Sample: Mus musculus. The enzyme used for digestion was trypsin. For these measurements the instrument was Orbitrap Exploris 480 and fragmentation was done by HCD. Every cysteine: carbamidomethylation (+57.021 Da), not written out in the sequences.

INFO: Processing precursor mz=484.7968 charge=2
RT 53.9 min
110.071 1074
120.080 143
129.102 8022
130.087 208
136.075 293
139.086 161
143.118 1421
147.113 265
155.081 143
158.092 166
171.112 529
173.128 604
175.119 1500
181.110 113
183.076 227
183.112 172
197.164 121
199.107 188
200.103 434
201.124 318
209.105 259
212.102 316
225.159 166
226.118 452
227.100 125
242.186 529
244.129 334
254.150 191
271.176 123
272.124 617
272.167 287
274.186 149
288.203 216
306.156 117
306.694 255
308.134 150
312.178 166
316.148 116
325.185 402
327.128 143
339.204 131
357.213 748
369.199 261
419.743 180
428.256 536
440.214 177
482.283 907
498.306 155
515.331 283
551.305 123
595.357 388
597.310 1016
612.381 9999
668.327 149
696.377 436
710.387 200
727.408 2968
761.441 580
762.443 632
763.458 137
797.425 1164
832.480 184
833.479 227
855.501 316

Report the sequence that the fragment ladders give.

The uncharged mass of the precursor at m/z 484.7968 (2+) is 967.579 Da.

y ladder as read from the C-terminus, with water plus a proton (19.018) as the base:
y1 175.119: +156.101 = R
y2 288.203: +113.084 = L/I
y4 515.331: +227.128 = maybe A + R, or L/I + N, or Q + V; order not shown
y5 612.381: +97.050 = P
y6 727.408: +115.027 = D
y7 855.501: +128.093 = K
Step from the final y ion to the whole peptide (MH+): 113.09 = L/I

Start at 1.007 (a proton) and follow the b series from the N-terminus:
b2 242.186: +241.179 = maybe K + L/I; order not shown
b3 357.213: +115.027 = D

These singly charged ions give only part of the sequence: LKDP[gap 227.128]LR. Each L may be isoleucine.

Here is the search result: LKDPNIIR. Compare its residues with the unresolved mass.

227.128: NI, 227.127 by calculation
Peptide mass: 967.581 Da (calculated).

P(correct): 99%
Peak identities:
158.092 → y1-NH3
175.119 → y1
212.102 → int. PN
225.159 → b2-NH3
242.186 → b2
244.129 → int. KD
271.176 → y2-NH3
288.203 → y2
306.694 → y5^2+
325.185 → int. PNI
327.128 → int. DPN
339.204 → b3-H2O
357.213 → b3
419.743 → y7-NH3^2+
428.256 → y7^2+
440.214 → int. DPNI
498.306 → y4-NH3
515.331 → y4
595.357 → y5-NH3
612.381 → y5
710.387 → y6-NH3
727.408 → y6
855.501 → y7
Another precursor seems to contribute: AVTVDLGHR (2+, m/z 484.27): b2 171.112, y2 312.178, y3 369.199, y4 482.283, y5 597.310, y6 696.377, y7 797.425